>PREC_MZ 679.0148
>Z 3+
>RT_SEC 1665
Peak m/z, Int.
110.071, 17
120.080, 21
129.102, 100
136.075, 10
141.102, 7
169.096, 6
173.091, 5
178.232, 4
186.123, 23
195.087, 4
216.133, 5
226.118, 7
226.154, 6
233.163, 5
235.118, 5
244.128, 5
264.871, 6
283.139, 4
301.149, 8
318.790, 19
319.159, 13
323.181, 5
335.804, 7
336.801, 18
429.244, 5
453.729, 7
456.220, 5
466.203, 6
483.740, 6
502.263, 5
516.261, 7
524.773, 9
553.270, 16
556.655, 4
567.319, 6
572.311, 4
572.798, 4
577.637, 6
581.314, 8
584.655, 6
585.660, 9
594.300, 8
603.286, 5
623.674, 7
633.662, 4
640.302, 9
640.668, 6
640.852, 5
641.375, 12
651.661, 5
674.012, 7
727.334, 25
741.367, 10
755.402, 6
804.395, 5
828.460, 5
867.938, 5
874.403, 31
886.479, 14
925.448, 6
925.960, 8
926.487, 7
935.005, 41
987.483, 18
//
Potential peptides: {"GKDKSKEFQLFSSPHGKD": 0.99}
Formula: C90H139N25O29
Share of listed intensity explained: 39%
Cleavages seen: 10 of 17
Protein match: Serotransferrin (TF, P02787)
Protein's organism: Homo sapiens
Neutral mass: 2034.023 Da
Order taken from the database: G1-K2, S5-Q9, G16-D18
Marked peaks: 110.07 imm(H); 120.08 imm(F); 169.10 b(2)-NH3; 186.12 b(2); 244.13 y(2)-H2O; 283.14 b(3)-H2O; 301.15 b(3); 319.16 y(3); 323.18 int(HGK); 429.24 b(4); 456.22 y(4); 516.26 b(9)-NH3 2+; 524.77 b(9) 2+; 553.27 y(5); 572.31 b(10)-H2O 2+; 572.80 b(10)-NH3 2+; 581.31 b(10) 2+; 640.30 y(6); 727.33 y(7); 755.40 b(7)-H2O; 867.94 y(15) 2+; 874.40 y(8); 925.45 y(16) 2+; 987.48 y(9)

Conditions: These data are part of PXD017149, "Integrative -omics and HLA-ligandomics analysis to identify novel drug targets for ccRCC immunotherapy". The sample analysed here came from Homo sapiens. Sample details: material: tumor tissue; clinical group: clear cell renal cell carcinoma; extract: HLA class II peptides (Tü39 and L243 immunoprecipitation). Sample preparation did not include digestion with a protease. For these measurements the instrument was LTQ Orbitrap and fragmentation was done by HCD.